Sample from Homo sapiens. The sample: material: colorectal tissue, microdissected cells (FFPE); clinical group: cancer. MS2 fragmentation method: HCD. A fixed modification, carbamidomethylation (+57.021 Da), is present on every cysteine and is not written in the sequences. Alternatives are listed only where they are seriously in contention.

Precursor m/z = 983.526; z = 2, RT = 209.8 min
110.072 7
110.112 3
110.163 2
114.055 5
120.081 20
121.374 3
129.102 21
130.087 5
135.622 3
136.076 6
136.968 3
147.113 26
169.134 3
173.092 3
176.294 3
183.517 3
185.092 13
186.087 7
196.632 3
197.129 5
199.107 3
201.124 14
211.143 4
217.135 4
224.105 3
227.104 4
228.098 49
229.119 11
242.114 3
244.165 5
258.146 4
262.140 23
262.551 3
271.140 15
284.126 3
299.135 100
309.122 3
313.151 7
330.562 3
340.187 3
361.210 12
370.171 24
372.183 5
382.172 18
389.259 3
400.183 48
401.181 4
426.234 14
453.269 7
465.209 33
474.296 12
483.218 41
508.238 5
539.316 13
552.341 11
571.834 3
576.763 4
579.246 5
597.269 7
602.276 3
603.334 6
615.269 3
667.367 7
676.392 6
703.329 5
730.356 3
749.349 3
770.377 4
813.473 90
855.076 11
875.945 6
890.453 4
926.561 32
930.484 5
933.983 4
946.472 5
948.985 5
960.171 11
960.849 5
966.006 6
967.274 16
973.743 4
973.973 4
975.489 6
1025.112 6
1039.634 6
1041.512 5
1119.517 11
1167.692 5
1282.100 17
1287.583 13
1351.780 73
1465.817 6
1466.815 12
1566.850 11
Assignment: [Acetyl]-ANATTNPSQLLPLELVDK, almost certain
PTMs: acetylation on the N-terminus | Molecular formula: C86H144N22O30 | Intensity explained: 65% | Cleavages seen: 15 of 17 | From protein: U6 snRNA-associated Sm-like protein LSm5 (LSM5, Q9Y4Y9) | Position in protein: 3-20 | Taxon: Homo sapiens
Fragment assignments: b1 = 114.055, y1-H2O = 129.102, y1-NH3 = 130.087, y1 = 147.113, int AT = 173.092, int PS = 185.092, int NA = 186.087, int LP = 211.143, b2 = 228.098, y2 = 262.140, a3 = 271.140, b3 = 299.135, int TNP = 313.151, int PLE = 340.187, y3 = 361.210, b4-H2O = 382.172, b4 = 400.183, int PSQL = 426.234, int LPLE = 453.269, y4 = 474.296, b5-H2O = 483.218, int PSQLL = 539.316, int PLELV = 552.341, b6-H2O = 597.269, y5 = 603.334, b6 = 615.269, int PLELVD = 667.367, y12++ = 676.392, y7 = 813.473, y8 = 926.561, y9 = 1039.634, y10 = 1167.692, y12 = 1351.780, y13 = 1465.817, y14 = 1566.850